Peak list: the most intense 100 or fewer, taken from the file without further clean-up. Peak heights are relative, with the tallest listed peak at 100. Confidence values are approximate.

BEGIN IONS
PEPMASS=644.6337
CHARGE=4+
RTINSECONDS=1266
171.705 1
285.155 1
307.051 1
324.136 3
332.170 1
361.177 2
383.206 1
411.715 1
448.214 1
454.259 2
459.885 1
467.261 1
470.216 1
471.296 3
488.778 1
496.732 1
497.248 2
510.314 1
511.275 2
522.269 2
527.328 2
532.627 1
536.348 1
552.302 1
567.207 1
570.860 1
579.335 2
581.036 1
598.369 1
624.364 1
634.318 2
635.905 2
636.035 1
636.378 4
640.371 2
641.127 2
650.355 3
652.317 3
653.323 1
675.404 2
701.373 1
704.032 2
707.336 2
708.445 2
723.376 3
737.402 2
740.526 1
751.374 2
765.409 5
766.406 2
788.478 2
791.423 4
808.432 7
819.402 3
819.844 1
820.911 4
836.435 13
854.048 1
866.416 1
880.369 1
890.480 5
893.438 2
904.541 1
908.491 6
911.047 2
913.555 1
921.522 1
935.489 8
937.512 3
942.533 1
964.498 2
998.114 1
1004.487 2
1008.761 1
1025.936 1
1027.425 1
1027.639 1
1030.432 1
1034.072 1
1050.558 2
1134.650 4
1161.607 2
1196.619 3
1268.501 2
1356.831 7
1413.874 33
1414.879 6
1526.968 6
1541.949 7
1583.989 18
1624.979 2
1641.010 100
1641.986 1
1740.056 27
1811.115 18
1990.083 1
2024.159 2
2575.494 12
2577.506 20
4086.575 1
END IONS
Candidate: WHEKALAVGGLGSIIRVLTARKTV
Confidence: strong
Modified residues: none; Monoisotopic mass: 2574.5122 Da; Backbone bonds with an ion: 10 of 23; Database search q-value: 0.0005; Species: Mus musculus
Peak assignments: 285.155 int. AVGG; 383.206 b6++; 634.318 b5-H2O; 640.371 prec-NH3++++; 652.317 b5; 653.323 b5 isotope; 675.404 y6; 701.373 b14-H2O++; 708.445 y21+++; 737.402 a6; 765.409 b6; 766.406 b6 isotope; 819.402 b7-NH3; 836.435 b7; 935.489 b8; 942.533 b18-NH3++; 998.114 y20++; 1413.874 y13; 1414.879 y13 isotope; 1526.968 y14; 1583.989 y15; 1641.010 y16; 1740.056 y17; 1811.115 y18; 2575.494 prec

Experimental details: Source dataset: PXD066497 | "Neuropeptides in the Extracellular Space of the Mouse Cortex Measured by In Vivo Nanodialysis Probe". Organism: Mus musculus. Dialysate: collected in capillaries, C18 ZipTip cleanup. Tissue: three-step extraction (water, acidified acetone, 0.25% formic acid). nanoElute C18 column (75 µm x 150 mm), 0.1% formic acid/acetonitrile gradient, timsTOF Pro, DDA-PASEF or PRM-PASEF. No digest: the peptides were measured without adding a protease. Spectra from timsTOF Pro.